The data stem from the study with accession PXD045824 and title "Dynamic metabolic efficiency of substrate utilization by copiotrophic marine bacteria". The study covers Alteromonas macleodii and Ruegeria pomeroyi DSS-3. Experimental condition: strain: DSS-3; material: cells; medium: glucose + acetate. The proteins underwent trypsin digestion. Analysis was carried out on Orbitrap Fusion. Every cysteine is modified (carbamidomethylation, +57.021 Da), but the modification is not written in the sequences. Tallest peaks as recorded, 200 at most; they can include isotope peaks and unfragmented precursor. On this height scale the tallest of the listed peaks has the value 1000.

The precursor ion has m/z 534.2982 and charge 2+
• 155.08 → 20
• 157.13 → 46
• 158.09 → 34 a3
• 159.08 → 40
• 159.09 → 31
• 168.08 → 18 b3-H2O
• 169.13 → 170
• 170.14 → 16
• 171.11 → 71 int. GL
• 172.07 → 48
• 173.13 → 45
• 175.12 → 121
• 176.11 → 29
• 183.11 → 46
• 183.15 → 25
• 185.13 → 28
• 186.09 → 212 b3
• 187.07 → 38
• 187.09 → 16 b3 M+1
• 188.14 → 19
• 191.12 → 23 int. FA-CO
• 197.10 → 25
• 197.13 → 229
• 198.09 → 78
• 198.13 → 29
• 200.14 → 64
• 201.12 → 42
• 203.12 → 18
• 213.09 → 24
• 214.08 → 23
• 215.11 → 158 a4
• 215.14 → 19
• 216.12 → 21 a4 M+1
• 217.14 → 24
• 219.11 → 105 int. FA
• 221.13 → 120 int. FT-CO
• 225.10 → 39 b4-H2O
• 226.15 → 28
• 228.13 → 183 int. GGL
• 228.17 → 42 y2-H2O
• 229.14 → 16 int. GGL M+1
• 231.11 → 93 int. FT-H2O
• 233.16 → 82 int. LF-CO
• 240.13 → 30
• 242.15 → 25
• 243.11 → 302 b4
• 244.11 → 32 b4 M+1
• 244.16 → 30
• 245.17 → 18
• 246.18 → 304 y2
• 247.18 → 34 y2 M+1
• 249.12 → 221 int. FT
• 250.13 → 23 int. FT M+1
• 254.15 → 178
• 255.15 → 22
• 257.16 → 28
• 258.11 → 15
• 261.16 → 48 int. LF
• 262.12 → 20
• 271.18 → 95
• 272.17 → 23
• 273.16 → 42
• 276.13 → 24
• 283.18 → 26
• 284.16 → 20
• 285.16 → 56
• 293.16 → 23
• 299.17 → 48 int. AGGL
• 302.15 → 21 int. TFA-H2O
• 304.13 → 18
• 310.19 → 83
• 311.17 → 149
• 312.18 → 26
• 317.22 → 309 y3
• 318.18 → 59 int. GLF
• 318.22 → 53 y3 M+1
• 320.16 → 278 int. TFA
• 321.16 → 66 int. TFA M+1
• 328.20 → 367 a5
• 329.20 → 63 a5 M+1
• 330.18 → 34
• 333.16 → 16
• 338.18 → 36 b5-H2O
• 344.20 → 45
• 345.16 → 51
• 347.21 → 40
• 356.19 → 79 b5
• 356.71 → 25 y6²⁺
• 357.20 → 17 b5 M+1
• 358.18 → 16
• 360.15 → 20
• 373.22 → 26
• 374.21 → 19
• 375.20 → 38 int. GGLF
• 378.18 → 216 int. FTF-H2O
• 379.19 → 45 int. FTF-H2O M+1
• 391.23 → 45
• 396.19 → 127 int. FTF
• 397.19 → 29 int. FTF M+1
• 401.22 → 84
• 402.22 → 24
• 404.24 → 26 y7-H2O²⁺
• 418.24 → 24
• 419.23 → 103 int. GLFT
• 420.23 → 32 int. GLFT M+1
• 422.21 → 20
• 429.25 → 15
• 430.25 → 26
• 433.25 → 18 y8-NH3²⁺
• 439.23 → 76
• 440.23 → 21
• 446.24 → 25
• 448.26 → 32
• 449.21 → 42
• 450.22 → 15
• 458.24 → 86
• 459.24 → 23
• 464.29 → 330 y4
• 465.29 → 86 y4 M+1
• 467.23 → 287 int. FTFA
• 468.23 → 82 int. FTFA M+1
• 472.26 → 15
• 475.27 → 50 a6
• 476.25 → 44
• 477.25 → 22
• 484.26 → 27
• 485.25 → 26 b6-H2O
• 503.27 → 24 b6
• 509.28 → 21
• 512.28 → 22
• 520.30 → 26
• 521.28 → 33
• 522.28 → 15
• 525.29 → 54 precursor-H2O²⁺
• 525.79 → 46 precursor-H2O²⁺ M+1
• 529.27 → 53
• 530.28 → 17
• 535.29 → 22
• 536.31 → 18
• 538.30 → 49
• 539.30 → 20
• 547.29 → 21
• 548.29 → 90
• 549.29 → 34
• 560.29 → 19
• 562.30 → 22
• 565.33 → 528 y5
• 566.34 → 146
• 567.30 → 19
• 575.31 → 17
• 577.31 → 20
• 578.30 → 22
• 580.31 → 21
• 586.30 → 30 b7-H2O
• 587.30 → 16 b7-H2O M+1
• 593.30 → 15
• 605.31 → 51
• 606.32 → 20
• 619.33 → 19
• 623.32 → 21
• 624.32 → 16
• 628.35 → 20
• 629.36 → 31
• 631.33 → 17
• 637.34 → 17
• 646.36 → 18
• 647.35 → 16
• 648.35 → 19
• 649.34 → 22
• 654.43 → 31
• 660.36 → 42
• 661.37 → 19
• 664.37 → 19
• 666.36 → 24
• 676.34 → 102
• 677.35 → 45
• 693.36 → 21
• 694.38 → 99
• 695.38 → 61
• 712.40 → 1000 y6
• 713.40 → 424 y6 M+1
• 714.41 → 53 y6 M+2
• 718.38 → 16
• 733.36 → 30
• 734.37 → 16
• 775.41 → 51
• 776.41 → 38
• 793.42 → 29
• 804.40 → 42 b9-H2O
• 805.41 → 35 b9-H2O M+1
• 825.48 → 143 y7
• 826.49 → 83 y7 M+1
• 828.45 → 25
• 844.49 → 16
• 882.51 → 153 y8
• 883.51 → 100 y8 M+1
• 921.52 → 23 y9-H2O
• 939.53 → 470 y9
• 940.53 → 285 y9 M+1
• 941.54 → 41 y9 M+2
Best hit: GAGGLFTFAVK, near certain
Calculated monoisotopic mass: 1066.5811 Da; Intensity explained: 64%; Bond coverage: 8 of 10; Source protein: O-acetylhomoserine aminocarboxypropyltransferase (SPO1431, Q5LTI3); Protein positions: 340-350; Species: Ruegeria pomeroyi